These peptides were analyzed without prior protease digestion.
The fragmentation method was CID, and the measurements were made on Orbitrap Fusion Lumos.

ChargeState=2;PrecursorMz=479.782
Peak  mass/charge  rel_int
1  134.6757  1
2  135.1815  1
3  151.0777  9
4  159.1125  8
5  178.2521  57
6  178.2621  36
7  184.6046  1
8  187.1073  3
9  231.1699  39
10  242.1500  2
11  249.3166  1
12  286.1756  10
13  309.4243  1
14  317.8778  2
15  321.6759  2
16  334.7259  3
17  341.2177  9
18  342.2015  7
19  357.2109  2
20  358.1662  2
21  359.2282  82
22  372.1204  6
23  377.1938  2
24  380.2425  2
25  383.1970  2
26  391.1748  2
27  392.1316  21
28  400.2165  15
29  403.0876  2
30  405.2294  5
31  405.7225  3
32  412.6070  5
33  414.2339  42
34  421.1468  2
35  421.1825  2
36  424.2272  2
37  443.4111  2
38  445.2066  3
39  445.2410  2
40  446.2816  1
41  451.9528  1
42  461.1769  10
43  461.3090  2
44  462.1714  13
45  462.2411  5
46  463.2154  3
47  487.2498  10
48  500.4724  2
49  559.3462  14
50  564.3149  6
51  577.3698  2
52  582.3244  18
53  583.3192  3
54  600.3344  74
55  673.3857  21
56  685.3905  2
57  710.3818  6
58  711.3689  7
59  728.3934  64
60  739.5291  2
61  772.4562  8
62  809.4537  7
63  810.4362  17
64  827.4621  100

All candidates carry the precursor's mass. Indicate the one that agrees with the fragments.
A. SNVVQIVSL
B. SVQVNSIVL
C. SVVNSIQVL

C
b and y ion matches: 3 for A, 6 for B and 12 for C.

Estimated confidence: very high, 99%
Peaks accounted for:
231.1699 → y2
359.2282 → y3
559.3462 → y5
673.3857 → y6
772.4562 → y7
187.1073 → b2
286.1756 → b3
400.2165 → b4
487.2498 → b5
600.3344 → b6
728.3934 → b7
827.4621 → b8
341.2177 → y3-H2O
342.2015 → y3-NH3
582.3244 → b6-H2O
710.3818 → b7-H2O
711.3689 → b7-NH3
809.4537 → b8-H2O
810.4362 → b8-NH3
159.1125 → a2
242.1500 → IQ internal
414.2339 → VNSI internal